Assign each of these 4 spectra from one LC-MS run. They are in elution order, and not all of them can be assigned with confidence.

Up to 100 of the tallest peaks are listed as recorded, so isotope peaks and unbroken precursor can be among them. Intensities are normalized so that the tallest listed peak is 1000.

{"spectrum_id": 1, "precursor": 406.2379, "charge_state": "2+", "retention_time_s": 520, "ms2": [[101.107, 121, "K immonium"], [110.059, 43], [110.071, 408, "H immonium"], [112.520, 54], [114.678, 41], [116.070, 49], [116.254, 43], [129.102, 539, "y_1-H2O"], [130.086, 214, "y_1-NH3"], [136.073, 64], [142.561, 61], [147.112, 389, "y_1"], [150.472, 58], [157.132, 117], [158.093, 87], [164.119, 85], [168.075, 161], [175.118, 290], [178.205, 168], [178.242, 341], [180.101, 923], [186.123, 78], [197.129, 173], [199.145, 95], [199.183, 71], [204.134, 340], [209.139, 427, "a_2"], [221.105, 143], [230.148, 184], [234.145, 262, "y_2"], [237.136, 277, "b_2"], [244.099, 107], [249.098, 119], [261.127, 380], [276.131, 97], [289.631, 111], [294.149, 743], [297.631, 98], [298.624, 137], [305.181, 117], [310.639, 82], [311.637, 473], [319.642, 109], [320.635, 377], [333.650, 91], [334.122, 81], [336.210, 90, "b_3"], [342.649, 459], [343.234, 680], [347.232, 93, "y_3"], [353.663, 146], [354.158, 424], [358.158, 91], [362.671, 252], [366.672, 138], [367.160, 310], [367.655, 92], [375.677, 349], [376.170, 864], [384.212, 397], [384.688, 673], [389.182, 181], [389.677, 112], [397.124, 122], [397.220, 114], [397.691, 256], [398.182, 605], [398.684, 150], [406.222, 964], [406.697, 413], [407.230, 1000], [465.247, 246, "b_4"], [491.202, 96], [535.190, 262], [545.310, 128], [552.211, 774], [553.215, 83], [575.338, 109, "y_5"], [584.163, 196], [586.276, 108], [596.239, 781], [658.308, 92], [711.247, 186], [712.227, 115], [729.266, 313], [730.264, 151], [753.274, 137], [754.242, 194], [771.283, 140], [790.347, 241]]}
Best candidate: HVVELSK
Conf.: 35%
Neutral mass: 810.461 Da

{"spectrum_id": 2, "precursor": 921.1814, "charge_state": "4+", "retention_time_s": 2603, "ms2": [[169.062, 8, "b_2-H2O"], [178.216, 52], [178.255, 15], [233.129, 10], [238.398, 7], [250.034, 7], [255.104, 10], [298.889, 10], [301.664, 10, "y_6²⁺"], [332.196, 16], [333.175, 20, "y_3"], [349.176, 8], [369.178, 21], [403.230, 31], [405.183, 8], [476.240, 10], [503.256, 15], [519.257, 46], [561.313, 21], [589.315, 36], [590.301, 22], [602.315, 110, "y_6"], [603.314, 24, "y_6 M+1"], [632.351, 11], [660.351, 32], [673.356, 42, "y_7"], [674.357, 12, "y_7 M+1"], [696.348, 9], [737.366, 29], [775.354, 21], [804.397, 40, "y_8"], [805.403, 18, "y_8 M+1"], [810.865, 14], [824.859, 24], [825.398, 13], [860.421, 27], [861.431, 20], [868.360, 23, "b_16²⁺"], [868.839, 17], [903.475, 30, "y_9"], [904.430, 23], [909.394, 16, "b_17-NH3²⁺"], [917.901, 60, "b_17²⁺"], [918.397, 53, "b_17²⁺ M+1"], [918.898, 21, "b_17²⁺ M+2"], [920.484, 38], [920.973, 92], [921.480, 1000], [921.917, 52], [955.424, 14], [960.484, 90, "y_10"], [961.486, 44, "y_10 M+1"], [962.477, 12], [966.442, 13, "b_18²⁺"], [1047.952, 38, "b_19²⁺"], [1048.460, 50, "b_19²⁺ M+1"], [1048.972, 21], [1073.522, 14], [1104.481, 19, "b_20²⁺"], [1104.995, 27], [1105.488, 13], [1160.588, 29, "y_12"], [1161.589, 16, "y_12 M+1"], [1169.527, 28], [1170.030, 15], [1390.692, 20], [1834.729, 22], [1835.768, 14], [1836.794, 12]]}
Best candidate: DAPGETMHIVM(ox)NHDGNVPYLEGQSIGVMAP(ox)GVDAK
Conf.: 50%
Alternative assignments: DAPGETM(ox)HIVMNHDGNVPYLEGQSIGVMAP(ox)GVDAK [40%]
Neutral mass: 3680.696 Da

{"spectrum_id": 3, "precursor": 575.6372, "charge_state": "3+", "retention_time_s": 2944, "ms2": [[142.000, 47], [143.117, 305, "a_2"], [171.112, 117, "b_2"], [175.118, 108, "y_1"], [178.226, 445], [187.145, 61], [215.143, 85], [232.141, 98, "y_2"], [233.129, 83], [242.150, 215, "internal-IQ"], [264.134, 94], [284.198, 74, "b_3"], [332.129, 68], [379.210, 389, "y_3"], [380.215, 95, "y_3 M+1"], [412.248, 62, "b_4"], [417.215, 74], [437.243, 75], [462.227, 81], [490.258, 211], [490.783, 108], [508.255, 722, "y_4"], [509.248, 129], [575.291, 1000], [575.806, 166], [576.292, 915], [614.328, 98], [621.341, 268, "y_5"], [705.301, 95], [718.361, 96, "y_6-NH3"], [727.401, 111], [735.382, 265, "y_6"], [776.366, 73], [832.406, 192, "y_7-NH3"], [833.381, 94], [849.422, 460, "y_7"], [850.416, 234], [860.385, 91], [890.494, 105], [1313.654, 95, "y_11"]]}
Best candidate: GIIQYSTINNLEFGR
Conf.: 99%
Theoretical neutral mass: 1723.8893 Da
Backbone bonds with an ion: 10 of 14
Neutral mass: 1723.890 Da

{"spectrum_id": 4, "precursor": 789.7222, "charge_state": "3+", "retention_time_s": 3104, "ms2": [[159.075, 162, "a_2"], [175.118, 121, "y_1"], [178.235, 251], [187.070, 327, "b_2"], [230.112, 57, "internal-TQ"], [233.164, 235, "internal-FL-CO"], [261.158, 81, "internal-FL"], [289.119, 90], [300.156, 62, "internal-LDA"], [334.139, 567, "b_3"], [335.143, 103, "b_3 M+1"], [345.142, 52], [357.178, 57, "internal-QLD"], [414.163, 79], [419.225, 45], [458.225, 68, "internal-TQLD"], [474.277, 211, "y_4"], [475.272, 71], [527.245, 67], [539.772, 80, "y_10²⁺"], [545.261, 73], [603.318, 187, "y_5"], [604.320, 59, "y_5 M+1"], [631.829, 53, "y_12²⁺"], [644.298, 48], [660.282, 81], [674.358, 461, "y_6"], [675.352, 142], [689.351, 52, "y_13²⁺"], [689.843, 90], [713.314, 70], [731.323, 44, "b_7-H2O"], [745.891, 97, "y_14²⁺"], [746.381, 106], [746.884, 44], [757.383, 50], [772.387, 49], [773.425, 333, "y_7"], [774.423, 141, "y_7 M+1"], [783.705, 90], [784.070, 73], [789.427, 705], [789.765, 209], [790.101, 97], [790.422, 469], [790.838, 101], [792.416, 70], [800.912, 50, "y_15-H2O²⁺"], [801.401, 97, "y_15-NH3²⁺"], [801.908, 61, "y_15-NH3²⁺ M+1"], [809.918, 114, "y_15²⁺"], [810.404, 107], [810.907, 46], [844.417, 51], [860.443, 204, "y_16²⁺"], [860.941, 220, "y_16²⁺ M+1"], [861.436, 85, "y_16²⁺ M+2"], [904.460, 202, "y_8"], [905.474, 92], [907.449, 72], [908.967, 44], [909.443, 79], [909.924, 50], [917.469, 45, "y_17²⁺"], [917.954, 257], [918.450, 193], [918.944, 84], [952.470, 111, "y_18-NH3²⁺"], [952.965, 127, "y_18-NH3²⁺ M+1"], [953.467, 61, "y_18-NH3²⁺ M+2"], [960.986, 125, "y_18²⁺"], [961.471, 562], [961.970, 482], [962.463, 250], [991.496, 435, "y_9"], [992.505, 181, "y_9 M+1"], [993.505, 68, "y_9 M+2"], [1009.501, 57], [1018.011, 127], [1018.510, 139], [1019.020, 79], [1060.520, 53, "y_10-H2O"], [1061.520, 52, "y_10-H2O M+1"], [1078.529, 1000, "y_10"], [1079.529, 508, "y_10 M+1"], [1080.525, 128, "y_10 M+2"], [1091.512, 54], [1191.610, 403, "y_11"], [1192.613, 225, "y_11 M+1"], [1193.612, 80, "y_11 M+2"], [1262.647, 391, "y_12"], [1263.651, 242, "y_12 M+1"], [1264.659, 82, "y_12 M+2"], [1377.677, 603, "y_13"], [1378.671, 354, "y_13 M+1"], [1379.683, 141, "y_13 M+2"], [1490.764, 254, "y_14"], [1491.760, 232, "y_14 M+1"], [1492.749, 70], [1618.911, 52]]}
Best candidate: GEFLSNTQLDALSSMVAEGNKR
Conf.: 90%
Theoretical neutral mass: 2366.1536 Da
Backbone bonds with an ion: 18 of 21
Neutral mass: 2366.145 Da

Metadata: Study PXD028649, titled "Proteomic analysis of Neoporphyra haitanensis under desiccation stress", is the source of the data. Sample organism: Pyropia haitanensis. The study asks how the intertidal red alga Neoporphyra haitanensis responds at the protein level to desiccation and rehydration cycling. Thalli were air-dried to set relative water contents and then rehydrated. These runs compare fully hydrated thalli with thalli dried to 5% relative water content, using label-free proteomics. Recorded for this sample: material: thalli; treatment: desiccation to 5% relative water content. Enzyme: trypsin. Mass spectrometer Orbitrap Fusion Lumos, fragmentation HCD.